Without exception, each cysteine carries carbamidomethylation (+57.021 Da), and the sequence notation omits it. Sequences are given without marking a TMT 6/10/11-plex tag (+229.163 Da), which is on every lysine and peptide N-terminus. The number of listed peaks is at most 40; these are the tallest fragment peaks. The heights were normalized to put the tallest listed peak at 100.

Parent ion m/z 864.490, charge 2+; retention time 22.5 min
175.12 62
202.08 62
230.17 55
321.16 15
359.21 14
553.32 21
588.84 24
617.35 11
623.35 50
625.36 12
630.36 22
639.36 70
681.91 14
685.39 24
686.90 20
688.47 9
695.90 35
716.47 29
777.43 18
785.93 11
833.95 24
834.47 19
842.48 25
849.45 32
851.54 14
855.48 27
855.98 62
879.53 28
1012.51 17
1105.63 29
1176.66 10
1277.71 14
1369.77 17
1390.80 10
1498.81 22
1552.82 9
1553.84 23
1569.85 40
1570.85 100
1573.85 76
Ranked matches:
- EKYPEATIYR | 0.99
Molecular formula: C74[13C]8H128N16[15N]2O22
Theoretical neutral mass: 1726.9660 Da
Explained intensity: 62%
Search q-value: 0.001
Order taken from the database: P4-E5
Peak identities:
- 175.12: y1+
- 623.35: y5+
- 849.45: y7+
- 1012.51: y8+
- 1369.77: y9+
- 685.39: y9++
- 359.21: b1+
- 716.47: b2+
- 879.53: b3+
- 1105.63: b5+
- 553.32: b5++
- 1176.66: b6+
- 588.84: b6++
- 1277.71: b7+
- 639.36: b7++
- 1390.80: b8+
- 695.90: b8++
- 777.43: b9++
- 321.16: y2-NH3+
- 630.36: b7-H2O++
- 686.90: b8-H2O++
- 688.47: a2+
- 851.54: a3+
- 855.48: parent-H2O++
- 855.98: parent-NH3++
- 230.17: cleaved tag

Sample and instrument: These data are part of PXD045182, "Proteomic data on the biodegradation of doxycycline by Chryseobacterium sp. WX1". Taxon: Chryseobacterium sp. P567. Conditions of this sample: strain: WX1; material: cells; time: 24 h; medium: doxycycline degradation medium. Peptides were produced with trypsin as the protease. The instrument was Orbitrap Exploris 480, and the fragmentation method was HCD.